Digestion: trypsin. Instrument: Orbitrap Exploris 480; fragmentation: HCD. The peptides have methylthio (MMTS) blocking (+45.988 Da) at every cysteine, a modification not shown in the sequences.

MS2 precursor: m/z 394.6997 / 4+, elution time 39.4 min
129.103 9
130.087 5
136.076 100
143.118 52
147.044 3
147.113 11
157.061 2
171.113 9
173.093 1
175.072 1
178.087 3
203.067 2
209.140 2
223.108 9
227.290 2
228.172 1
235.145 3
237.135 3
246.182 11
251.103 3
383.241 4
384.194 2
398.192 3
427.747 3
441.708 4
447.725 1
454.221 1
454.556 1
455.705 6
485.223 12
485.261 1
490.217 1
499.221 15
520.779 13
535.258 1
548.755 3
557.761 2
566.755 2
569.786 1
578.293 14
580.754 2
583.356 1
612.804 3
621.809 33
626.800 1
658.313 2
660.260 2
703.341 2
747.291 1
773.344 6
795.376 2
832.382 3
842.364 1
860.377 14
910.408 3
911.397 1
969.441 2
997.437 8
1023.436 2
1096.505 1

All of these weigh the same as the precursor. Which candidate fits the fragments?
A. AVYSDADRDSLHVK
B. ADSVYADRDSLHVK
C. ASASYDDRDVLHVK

A fits best. b and y ions that find a matching peak: 11 for A, 7 for B and 3 for C.

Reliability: confident, 99%
Fragment ions:
129.103: y1-H2O
130.087: y1-NH3
136.076: immonium Y
143.118: a2
147.113: y1
171.113: b2
175.072: int. SD-CO
203.067: int. SD
209.140: int. HV-CO
223.108: int. YS-CO
228.172: y2-H2O
237.135: int. HV
246.182: y2
251.103: int. YS
383.241: y3
427.747: y7^2
485.261: y8^2
520.779: y9^2
569.786: y10-NH3^2
578.293: y10^2
583.356: y5
612.804: y11-H2O^2
621.809: y11^2
703.341: y12^2